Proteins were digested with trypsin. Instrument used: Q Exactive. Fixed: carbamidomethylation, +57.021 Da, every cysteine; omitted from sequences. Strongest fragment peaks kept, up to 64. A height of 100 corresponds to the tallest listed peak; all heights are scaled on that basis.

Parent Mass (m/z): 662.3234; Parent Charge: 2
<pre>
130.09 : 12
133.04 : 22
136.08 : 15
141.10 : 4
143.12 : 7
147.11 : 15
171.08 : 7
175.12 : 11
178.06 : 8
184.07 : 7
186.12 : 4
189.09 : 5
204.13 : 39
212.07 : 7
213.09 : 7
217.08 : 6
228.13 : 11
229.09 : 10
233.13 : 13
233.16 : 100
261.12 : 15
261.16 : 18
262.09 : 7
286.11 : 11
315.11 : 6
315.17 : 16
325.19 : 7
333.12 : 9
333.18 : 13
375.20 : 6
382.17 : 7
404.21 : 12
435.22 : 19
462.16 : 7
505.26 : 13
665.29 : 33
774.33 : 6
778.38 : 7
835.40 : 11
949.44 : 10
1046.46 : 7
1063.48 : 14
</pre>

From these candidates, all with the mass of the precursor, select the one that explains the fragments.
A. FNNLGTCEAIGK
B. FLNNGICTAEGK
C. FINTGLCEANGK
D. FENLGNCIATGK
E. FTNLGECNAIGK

Answer: B (FLNNGICTAEGK).

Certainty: firm, 99%
Ion assignments: y1 = 147.11, y2 = 204.13, y3 = 333.18, y4 = 404.21, y5 = 505.26, y6 = 665.29, y7 = 778.38, y8 = 835.40, y9 = 949.44, y10 = 1063.48, b2 = 261.16, b3 = 375.20, y1-NH3 = 130.09, y2-H2O = 186.12, y3-H2O = 315.17, y10-NH3 = 1046.46, a2 = 233.16, int. LN = 228.13, int. NN = 229.09, int. CT = 262.09, int. NNG = 286.11, int. CTA-H2O = 315.11, int. CTA = 333.12, int. CTAE = 462.16, immonium C(cam) = 133.04